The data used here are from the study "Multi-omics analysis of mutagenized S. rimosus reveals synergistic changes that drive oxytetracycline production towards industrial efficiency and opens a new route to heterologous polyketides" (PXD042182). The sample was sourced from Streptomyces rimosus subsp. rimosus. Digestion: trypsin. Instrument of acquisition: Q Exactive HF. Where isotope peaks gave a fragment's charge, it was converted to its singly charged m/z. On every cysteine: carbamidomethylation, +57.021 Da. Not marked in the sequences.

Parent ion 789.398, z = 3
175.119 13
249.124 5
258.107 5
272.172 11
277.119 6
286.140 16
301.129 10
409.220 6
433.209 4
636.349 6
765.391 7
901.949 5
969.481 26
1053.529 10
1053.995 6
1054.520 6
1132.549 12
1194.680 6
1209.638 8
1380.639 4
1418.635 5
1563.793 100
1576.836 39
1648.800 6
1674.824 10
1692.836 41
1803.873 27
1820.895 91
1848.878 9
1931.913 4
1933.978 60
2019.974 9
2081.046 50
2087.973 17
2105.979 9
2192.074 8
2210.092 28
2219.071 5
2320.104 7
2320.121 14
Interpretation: GVEFLQEPQERPYGTEAIFR, probability 99%
Mods: none
Calculated monoisotopic mass: 2365.1703 Da
Matched intensity: 69%
Protein: Glyoxalase-like domain protein (SRIMR7_17080, A0ABY3Z1N5)
Location: 105-124
Measured neutral mass: 2365.172 Da
Residues the ladder does not order: G1-V2, P8-E10, P12-A17, I18-F19
Matched peaks: 1563.793: y13, 1820.895: y15, 1933.978: y16, 2081.046: y17, 1692.836: y14, 2210.092: y18, 1803.873: y15-NH3, 286.140: b3, 175.119: y1, 1674.824: y14-H2O, 1053.529: y9, 2192.074: b19, 1209.638: y10, 277.119: int. EF, 258.107: int. QE, 249.124: int. EF-CO, 901.949: y15-H2O++, 433.209: b4, 1931.913: b17